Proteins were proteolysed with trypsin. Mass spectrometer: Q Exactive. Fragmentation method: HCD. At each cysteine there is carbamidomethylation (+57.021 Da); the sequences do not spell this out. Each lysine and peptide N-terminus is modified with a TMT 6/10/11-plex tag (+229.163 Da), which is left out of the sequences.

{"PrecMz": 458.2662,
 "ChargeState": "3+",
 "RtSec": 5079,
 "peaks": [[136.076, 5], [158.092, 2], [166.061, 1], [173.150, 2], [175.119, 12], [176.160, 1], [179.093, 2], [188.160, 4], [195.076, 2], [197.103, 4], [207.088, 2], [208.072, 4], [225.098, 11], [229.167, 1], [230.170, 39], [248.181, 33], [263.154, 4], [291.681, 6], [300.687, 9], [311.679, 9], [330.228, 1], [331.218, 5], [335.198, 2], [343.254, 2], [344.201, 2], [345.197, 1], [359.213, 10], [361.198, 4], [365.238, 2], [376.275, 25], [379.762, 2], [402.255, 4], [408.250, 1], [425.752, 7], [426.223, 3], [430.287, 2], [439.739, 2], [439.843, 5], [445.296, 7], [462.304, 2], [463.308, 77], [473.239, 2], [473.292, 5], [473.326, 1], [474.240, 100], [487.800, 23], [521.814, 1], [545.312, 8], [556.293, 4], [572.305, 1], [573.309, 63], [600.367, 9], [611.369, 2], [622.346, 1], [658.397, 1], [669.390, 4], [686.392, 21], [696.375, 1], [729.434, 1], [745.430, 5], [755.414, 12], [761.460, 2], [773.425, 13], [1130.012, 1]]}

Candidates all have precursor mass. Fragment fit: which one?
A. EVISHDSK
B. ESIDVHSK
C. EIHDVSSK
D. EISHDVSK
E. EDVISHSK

EDVISHSK, choice E.

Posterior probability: 0.99
Matched peaks: 197.103 internal-SH-CO | 207.088 internal-SH-H2O | 225.098 internal-SH | 230.170 tag ion | 291.681 y3-H2O²⁺ | 300.687 y3²⁺ | 331.218 a1 | 335.198 y4-H2O²⁺ | 344.201 y4²⁺ | 359.213 b1 | 376.275 y1 | 445.296 y2-H2O | 463.308 y2 | 474.240 b2 | 545.312 a3 | 573.309 b3 | 600.367 y3 | 658.397 a4 | 669.390 y4-H2O | 686.392 b4 | 745.430 a5 | 755.414 b5-H2O | 773.425 b5